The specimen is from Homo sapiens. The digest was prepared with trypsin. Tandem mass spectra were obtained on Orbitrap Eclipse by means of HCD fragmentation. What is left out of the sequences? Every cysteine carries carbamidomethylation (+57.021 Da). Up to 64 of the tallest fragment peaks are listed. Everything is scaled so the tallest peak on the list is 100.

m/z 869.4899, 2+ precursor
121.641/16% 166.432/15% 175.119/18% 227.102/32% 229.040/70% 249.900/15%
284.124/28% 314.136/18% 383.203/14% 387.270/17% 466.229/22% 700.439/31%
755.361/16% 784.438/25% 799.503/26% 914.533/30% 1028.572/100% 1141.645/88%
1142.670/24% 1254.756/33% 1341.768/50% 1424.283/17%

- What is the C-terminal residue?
  Arginine, symbol R.

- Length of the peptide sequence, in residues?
  The peptide has 16 residues.

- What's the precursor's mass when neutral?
  First m/z − 1.00728, then × 2: 1736.965 Da.

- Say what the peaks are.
  175.119  y1 +R
387.270  y3 +LV
700.439  y6 +LAE
799.503  y7 +V
914.533  y8 +D
1028.572  y9 +N
1141.645  y10 +I
1254.756  y11 +L
1341.768  y12 +S
784.438  y14 2+ +PE
466.229  b5-H2O
227.102  int(PE)
284.124  int(GPE)
314.136  int(PES)

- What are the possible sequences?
  LGPESLINDVLAELVR
Probability: 99%